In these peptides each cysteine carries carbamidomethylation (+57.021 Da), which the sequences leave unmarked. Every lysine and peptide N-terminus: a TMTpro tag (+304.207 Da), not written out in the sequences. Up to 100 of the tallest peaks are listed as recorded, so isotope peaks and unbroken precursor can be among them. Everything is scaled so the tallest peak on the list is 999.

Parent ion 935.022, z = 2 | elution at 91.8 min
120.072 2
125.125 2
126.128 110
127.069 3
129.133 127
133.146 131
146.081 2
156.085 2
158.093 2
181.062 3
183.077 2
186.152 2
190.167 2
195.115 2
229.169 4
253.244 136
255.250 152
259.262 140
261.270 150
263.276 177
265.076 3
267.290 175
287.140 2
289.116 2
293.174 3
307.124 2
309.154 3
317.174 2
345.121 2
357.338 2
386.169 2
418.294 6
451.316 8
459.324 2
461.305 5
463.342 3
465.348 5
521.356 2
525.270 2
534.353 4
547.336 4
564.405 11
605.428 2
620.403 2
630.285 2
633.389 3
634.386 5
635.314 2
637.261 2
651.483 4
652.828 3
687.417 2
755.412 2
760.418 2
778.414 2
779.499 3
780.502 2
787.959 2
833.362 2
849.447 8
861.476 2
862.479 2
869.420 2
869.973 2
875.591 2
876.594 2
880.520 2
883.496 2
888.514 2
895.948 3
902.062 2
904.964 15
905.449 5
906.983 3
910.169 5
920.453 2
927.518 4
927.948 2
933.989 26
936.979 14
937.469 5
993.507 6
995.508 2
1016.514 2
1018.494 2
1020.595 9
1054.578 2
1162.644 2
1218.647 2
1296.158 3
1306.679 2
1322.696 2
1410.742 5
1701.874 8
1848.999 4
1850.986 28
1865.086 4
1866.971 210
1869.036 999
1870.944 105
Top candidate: LECAASGPQSLK (60%); none of these (40%)
Observed mass: 1868.029 Da
Labelled peaks:
126.128 reporter
129.133 reporter
133.146 reporter
418.294 b1
451.316 y1
547.336 b2
564.405 y2
778.414 b4
779.499 y4
780.502 y4 M+1
849.447 b5
993.507 b7
1020.595 y7
1322.696 y10
1869.036 p

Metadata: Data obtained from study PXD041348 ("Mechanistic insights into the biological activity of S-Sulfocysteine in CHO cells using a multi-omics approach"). This sample is of Cricetulus griseus origin. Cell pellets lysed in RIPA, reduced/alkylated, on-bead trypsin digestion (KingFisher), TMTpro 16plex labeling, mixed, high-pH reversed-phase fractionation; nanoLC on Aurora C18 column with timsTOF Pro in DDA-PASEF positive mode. Sample conditions: run type: fraction series; strain: CHO-K1 GS; material: cells; extract: tryptic peptides, high pH reversed-phase fraction; fraction: fraction 3. Digested with trypsin. Instrument = timsTOF Pro.